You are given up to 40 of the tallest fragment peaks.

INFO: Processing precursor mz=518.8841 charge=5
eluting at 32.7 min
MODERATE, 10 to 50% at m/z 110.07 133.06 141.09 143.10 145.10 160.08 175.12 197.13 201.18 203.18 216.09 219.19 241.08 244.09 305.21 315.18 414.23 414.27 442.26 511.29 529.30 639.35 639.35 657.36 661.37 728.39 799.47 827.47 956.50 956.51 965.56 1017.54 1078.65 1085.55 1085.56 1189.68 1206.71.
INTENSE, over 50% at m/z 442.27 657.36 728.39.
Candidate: [+304.2054]-HSQAVEELADQLEQTK[+304.2054]R
Probability correct: 99%
Also possible: none in contention
Chemical formula: C96[13C]14H184N32[15N]2O37
Theoretical neutral mass: 2589.3972 Da
Precursor mass error: -5.0 ppm
Matched intensity: 40%
From protein: Myosin-9 (Myh9, Q8VDD5)
Position in protein: 1194-1210
Protein's organism: Mus musculus
Residues whose order the peaks leave open: L8-A9, E13-R17
Ions assigned:
414.23: b5++
414.27: a1
442.27: b1
511.29: b2-H2O
529.30: b2
639.35: b3-H2O
657.36: b3
661.37: y8++
728.39: b4
799.47: a5
827.47: b5
956.51: b6
965.56: y5
1078.65: y6
1085.56: b7
1189.68: y7-NH3
1206.71: y7

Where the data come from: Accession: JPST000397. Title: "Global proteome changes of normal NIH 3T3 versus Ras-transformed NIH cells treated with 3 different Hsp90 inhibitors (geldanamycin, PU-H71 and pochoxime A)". Sample: Mus musculus. Sample conditions: material: cultured fibroblast cells; time: 24 h treatment; medium: DMEM with 10% fetal bovine serum; mixed in run: normal NIH-3T3 and Ras-transformed NIH-3T3 cells treated with vehicle (DMSO), geldanamycin, PU-H71 or pochoxime A. The protease used was trypsin. MS used: TripleTOF 5600.